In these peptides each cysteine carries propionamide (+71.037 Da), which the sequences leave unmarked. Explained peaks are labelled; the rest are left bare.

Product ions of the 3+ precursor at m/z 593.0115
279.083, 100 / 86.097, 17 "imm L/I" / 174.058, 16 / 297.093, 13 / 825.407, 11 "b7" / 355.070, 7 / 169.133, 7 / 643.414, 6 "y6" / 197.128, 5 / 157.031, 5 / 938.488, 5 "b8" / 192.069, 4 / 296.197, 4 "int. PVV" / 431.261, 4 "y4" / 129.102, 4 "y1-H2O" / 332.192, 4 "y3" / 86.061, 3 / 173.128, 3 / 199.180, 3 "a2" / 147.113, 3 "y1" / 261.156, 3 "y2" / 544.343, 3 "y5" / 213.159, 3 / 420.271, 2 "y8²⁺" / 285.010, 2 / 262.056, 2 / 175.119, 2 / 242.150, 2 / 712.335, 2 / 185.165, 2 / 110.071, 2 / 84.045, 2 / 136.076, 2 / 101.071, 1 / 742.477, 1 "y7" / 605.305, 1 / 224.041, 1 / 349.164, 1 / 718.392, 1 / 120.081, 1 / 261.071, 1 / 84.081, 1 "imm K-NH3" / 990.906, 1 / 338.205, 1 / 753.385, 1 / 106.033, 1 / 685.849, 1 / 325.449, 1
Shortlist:
1. LLDRDPDLPVVIVANK [confident]
PTMs: none | Molecular formula: C80H137N21O24 | Monoisotopic mass: 1776.0145 Da | Precursor error: -1.0 ppm | Matched intensity: 26% | Observed mass: 1776.013 Da | Order taken from the database: L1-D7

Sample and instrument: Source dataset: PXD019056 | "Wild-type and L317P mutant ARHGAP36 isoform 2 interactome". Sample from Mus musculus. Conditions of this sample: strain: NIH-3T3; material: fibroblast cells; treatment: retroviral transduction of ARHGAP36-LAP; time: 24 hours after transduction; medium: DMEM with 10% calf serum; extract: LAP tandem affinity purification (anti-GFP and S-protein beads), on-bead digest. Digestion enzyme: trypsin.